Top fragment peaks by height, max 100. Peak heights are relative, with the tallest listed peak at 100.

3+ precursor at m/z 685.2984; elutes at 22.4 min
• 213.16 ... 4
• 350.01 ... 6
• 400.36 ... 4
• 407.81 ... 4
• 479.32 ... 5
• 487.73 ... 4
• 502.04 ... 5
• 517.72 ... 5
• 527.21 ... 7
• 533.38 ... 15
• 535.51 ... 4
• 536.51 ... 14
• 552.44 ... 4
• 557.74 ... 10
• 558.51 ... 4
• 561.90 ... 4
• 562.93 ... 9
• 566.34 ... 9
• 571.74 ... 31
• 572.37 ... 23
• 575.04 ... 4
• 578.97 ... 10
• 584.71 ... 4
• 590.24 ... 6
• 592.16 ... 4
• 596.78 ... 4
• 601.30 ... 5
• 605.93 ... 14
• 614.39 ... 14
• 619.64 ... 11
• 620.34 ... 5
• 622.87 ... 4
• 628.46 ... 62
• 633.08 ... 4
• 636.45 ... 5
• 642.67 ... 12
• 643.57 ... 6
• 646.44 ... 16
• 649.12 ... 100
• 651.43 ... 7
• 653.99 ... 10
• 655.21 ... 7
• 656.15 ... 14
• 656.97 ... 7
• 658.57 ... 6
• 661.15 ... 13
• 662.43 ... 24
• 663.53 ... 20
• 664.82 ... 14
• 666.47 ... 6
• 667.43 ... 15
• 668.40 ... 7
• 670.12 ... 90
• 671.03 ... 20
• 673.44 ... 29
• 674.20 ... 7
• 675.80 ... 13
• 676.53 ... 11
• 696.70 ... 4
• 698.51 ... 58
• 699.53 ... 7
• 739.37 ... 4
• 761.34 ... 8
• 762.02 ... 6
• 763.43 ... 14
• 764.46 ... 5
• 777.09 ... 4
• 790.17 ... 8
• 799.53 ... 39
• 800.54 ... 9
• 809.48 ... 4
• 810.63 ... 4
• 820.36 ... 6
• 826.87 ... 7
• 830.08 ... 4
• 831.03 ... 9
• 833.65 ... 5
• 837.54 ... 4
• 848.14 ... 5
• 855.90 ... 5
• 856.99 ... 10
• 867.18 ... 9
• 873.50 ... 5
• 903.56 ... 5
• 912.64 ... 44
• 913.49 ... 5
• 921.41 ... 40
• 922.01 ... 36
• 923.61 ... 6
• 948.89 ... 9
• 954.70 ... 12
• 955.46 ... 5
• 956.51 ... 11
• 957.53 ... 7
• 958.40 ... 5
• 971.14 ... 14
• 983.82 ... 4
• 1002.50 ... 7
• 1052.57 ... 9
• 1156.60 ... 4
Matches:
* IVESHC[Carbamidomethyl]FEEC[Carbamidomethyl]TEGSLEK: confident
Explained intensity: 23%
Cleavages seen: 11 of 16
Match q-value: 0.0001
Organism: Trypanosoma brucei
Neutral mass: 2052.873 Da
Stretches of unproven order: S4-C6, G13-E16
Assigned peaks: {"y15-H2O 2+": 912.64, "y15 2+": 921.41, "y14 3+": 571.74, "y6": 662.43, "b10 2+": 646.44, "y5": 533.38, "y7": 763.43, "y11 2+": 664.82, "y16 2+": 971.14, "b16 2+": 954.70, "y14 2+": 856.99, "b5 or b9 2+": 566.34, "y9": 1052.57, "b12 2+": 761.34, "b8": 1002.50, "y8": 923.61, "b7": 873.50, "y7 isotope": 764.46, "b2": 213.16}

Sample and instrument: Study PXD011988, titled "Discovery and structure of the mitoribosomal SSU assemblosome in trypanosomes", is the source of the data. The sample originates from Trypanosoma brucei brucei TREU927. Sample conditions: strain: TREU927; material: affinity-purified mitoribosomal small subunit assembly intermediate. Digestion protease: trypsin. MS/MS acquired on LTQ Orbitrap Elite. Fragment masses are of low resolution, good to about 0.5 m/z.